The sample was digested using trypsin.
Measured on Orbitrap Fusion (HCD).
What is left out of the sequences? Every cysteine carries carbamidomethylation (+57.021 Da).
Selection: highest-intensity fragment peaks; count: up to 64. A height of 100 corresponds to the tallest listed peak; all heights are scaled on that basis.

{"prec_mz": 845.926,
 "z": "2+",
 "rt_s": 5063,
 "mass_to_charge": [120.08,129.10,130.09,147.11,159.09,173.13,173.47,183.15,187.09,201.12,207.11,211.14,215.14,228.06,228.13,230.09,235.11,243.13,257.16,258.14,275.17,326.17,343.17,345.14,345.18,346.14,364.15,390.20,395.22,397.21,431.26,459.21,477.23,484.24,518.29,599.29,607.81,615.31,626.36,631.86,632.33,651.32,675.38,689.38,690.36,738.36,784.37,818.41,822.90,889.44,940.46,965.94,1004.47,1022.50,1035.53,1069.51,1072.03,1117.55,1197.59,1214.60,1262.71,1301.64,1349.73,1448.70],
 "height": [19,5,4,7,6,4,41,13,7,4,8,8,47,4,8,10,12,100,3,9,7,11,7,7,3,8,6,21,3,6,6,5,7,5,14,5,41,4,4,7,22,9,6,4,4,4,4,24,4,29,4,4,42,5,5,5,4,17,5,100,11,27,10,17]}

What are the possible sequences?
1. IEFSPLDAWNSGVQK	99%

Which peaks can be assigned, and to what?
- y1, 147.11
- y2, 275.17
- y5, 518.29
- y6, 632.33
- y7, 818.41
- y8, 889.44
- y9, 1004.47
- y10, 1117.55
- y11, 1214.60
- y11++, 607.81
- y12, 1301.64
- y12++, 651.32
- y13, 1448.70
- b2, 243.13
- b3, 390.20
- b4, 477.23
- y1-H2O, 129.10
- y1-NH3, 130.09
- y2-H2O, 257.16
- y2-NH3, 258.14
- y6-NH3, 615.31
- y11-NH3++, 599.29
- a2, 215.14
- internal-PL-CO, 183.15
- internal-FS-CO, 207.11
- internal-PL, 211.14
- internal-VQ, 228.13
- internal-FS, 235.11
- internal-PLD, 326.17
- internal-EFS-H2O, 346.14
- internal-EFS, 364.15
- internal-PLDA, 397.21
- imm. F, 120.08
- imm. W, 159.09

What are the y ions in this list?
y1, y2, y5, y6, y7, y8, y9, y10, y11, y12 and y13.

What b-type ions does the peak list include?
b2, b3 and b4.